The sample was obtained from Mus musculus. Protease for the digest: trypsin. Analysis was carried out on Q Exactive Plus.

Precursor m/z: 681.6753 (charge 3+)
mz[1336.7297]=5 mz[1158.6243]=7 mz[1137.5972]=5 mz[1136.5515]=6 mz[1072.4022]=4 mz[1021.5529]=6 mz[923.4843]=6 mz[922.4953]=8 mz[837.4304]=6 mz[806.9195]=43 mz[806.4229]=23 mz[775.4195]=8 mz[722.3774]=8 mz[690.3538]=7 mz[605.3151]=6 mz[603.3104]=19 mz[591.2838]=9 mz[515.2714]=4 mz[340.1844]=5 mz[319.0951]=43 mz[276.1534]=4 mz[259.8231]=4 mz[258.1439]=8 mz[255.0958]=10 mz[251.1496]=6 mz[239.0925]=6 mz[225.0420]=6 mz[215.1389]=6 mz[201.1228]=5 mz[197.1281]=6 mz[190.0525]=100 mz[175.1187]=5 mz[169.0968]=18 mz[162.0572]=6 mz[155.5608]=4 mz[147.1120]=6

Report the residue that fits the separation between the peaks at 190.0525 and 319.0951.
Delta = 129.0426; match: glutamate (E) (residue mass 129.0426).

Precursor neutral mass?
2042.004 Da, calculated as (m/z − 1.00728) × 3.

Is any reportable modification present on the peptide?
Yes, report acetylation on the N-terminus and oxidation on M1.

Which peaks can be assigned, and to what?
147.1120 is y1 +K, 276.1534 is y2 +E, 605.3151 is y5 +ESI, 775.4195 is y7 +AV, 922.4953 is y8 +F, 1021.5529 is y9 +V, 1158.6243 is y10 +H, 722.3774 is y13++ +VGE, 806.4229 is y15++ +PA, 190.0525 is b1 +(ac)-M(ox), 319.0951 is b2 +E, 258.1439 is y2-H2O, 255.0958 is b2-CH4SO, 162.0572 is a1, 169.0968 is internal PA, 201.1228 is internal SI, 340.1844 is internal ELP, 806.9195 is y15++ iso1

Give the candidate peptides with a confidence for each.
(ac)-M(ox)ELPAVGEHVFAVESIEK (confident)

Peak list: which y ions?
y1, y2, y5, y7, y8, y9, y10, y13 and y15.